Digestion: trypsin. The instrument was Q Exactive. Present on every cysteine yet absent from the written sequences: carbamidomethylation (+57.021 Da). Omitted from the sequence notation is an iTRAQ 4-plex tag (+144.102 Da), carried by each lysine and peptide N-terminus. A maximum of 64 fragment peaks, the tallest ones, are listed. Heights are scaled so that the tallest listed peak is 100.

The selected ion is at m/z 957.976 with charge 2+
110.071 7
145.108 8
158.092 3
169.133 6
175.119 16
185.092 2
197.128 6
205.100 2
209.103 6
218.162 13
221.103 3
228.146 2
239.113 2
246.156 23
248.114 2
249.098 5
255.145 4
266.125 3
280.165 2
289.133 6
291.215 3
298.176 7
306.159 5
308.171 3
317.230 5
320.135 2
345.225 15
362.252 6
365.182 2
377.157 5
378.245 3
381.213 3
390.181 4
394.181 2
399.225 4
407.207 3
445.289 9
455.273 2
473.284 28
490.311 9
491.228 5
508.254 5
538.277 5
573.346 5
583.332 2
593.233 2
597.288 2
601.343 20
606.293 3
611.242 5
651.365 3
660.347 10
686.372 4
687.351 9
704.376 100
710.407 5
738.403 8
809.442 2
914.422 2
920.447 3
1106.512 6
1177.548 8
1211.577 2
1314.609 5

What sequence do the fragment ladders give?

Converting the precursor at m/z 957.976 (2+) to neutral mass gives 1913.937 Da.

y ions in order from the C-terminus, measured from water plus a proton (19.018):
y1 175.119: +156.101 = R
y2 306.159: +131.040 = M
y3 407.207: +101.048 = T
y4 508.254: +101.047 = T
y6 704.376: +196.122 = a gap (could be P + V, in either order)
y8 920.447: +216.071 = a gap (could be D + T, or E + S, in either order)
y 1106.512: +186.065 = a gap (could be W, or A + D, or E + G, in either order)
y 1177.548: +71.036 = A
y 1314.609: +137.061 = H
Intact peptide (MH+) less the final y ion: 600.34 = a stretch that the mass alone does not identify

b fragments, read from the N-terminus, starting with one proton (1.007):
b1 246.156: +245.149 = T with the terminal +144.10
b2 345.225: +99.069 = V
b3 473.284: +128.059 = Q
b4 601.343: +128.059 = Q
b5 738.403: +137.060 = H
b6 809.442: +71.039 = A
b 1211.577: +402.135 = a stretch that the mass alone does not identify

What the steps support is TVQQHA[gap 186.065][gap 216.071][gap 196.122]TTMR; they leave the rest open.

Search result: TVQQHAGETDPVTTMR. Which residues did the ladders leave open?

186.065: GE, 186.064 by calculation
216.071: TD, 216.075 by calculation
196.122: PV, 196.121 by calculation
The peptide's calculated mass is 1913.939 Da.

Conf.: high
What each peak is: Imm-H (110.071), whole tag (145.108), y1-NH3 (158.092), int. PV-CO (169.133), y1 (175.119), int. PV (197.128), int. HA (209.103), a1 (218.162), b1 (246.156), int. QH (266.125), int. PVT-H2O (280.165), y2-NH3 (289.133), int. PVT (298.176), y2 (306.159), a2 (317.230), b2 (345.225), y3-NH3 (390.181), int. QQH (394.181), int. PVTT (399.225), y3 (407.207), a3 (445.289), b3-H2O (455.273), b3 (473.284), y4-NH3 (491.228), y4 (508.254), a4 (573.346), b4-H2O (583.332), b10-H2O++ (597.288), b4 (601.343), b10++ (606.293), y6-H2O (686.372), y6-NH3 (687.351), y6 (704.376), a5 (710.407), b5 (738.403), b6 (809.442), y8 (920.447), y10 (1106.512), y11 (1177.548), b10 (1211.577), y12 (1314.609)